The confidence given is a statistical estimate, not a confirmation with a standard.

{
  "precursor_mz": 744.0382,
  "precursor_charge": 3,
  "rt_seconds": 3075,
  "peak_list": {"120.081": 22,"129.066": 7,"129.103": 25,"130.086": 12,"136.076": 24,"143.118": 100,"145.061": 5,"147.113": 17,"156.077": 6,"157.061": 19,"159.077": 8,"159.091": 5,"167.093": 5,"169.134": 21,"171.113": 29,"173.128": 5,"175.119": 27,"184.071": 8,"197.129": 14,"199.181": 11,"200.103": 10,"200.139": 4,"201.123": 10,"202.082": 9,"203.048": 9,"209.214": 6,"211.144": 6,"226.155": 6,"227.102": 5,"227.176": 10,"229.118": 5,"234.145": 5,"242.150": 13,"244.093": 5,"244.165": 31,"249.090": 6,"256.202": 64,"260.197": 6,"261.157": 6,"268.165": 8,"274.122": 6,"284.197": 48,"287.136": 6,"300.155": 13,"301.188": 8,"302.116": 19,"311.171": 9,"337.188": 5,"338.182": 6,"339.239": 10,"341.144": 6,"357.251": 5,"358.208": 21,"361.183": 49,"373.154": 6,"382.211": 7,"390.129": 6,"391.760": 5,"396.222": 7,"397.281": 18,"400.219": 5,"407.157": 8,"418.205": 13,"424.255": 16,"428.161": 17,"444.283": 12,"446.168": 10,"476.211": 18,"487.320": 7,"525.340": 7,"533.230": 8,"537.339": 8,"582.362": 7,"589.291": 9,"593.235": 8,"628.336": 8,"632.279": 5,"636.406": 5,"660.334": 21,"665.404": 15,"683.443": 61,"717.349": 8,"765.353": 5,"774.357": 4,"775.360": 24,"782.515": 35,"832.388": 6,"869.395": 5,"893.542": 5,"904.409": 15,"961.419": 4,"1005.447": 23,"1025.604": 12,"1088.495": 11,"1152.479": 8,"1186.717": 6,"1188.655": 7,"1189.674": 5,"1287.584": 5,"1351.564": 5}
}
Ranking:
1. (cam)-ILLQGTPVAQM(ox)TEDAIDGER: 90%
PTMs: carbamidomethylation on the N-terminus and oxidation on M11; Formula: C93H156N26O35S; Mass error: -0.9 ppm; Matched intensity: 41%; Source protein: Complement C3 (C3, Q2UVX4); Organism: Bos taurus; Neutral mass: 2229.093 Da; Stretches of unproven order: P7-V8, A9-Q10, G18-E19
Assignments:
a(1): 143.118
a(2): 256.202
y(3): 361.183
b(2): 284.197
b(1): 171.113
y(1): 175.119
y(7): 775.360
y(9): 1005.447
y(6): 660.334
y(4): 476.211
b(3): 397.281
y(8): 904.409
b(6)-H2O: 665.404
int(DAI): 300.155
y(5): 589.291
y(10): 1152.479
int(PVA): 268.165
b(4): 525.340
int(PVAQ): 396.222
b(5): 582.362
y(2)-NH3: 287.136
y(12): 1351.564
int(LQGT): 400.219
y(14)-H2O 2+: 765.353
y(12)-CH4SO: 1287.584
y(14) 2+: 774.357

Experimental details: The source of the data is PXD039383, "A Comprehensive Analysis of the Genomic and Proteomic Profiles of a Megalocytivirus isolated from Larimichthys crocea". Taxon: Megalocytivirus sp. Protein cleavage by trypsin. MS/MS on Q Exactive HF, fragmentation by HCD.